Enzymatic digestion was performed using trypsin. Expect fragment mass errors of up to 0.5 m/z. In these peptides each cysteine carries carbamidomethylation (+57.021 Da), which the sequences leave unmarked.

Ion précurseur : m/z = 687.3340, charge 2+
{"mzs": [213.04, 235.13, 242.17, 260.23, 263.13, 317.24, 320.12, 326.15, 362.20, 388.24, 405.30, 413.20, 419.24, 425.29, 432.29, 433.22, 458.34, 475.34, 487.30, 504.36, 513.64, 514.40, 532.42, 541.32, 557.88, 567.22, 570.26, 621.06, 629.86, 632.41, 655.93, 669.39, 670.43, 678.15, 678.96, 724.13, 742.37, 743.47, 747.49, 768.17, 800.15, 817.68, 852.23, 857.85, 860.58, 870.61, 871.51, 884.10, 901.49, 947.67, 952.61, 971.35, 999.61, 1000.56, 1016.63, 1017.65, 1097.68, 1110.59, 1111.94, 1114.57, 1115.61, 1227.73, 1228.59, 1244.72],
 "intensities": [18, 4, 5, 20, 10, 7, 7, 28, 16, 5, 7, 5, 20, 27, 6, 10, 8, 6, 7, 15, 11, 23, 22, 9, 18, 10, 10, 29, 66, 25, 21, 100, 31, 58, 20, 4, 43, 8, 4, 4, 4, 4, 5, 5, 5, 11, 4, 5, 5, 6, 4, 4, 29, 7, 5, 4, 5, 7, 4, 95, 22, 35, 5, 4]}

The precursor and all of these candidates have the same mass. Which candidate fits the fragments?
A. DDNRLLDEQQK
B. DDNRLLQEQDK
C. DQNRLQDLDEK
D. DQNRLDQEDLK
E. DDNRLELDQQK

D, that is, DQNRLDQEDLK. Count of matched b and y ions: 4 for A, 2 for B, 8 for C, 14 for D and 4 for E.

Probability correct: 99%
Peak identities: 242.17 = y2-18 | 260.23 = y2 | 487.30 = y4-17 | 504.36 = y4 | 514.40 = b4 | 557.88 = b9^2 | 621.06 = y10-18^2 | 629.86 = y10^2 | 632.41 = y5 | 678.15 = precursor-18^2 | 742.37 = b6 | 743.47 = b6 iso1 | 747.49 = y6 | 860.58 = y7 | 870.61 = b7 | 871.51 = b7 iso1 | 999.61 = b8 | 1000.56 = b8 iso1 | 1016.63 = y8 | 1017.65 = y8 iso1 | 1097.68 = b9-17 | 1114.57 = b9 | 1115.61 = b9 iso1 | 1227.73 = b10 | 1228.59 = b10 iso1